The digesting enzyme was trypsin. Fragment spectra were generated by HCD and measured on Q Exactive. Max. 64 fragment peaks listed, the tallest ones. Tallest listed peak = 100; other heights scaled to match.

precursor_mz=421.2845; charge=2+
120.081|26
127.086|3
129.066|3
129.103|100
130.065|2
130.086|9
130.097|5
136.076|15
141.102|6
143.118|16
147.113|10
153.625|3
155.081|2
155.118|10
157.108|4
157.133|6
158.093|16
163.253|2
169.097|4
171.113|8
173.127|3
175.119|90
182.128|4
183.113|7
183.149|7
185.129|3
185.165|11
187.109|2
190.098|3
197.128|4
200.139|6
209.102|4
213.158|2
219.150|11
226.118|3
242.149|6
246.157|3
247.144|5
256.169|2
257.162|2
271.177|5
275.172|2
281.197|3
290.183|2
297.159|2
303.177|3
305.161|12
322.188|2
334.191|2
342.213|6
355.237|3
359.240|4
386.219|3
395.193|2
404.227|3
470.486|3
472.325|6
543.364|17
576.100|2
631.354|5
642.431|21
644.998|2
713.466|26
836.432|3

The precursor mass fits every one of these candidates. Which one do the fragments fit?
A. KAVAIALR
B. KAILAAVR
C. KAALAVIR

Result: A, KAVAIALR. Matched b and y ions by option: 7 for A, 4 for B and 5 for C.

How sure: 99%
Peak assignments: y1-H2O at 157.11, y1-NH3 at 158.09, y1 at 175.12, b2-H2O at 182.13, b2-NH3 at 183.11, b2 at 200.14, int. AVA at 242.15, int. AIA at 256.17, y2-NH3 at 271.18, b3-H2O at 281.20, y3-NH3 at 342.21, int. AVAI at 355.24, y3 at 359.24, y4 at 472.33, y5 at 543.36, y6 at 642.43, y7 at 713.47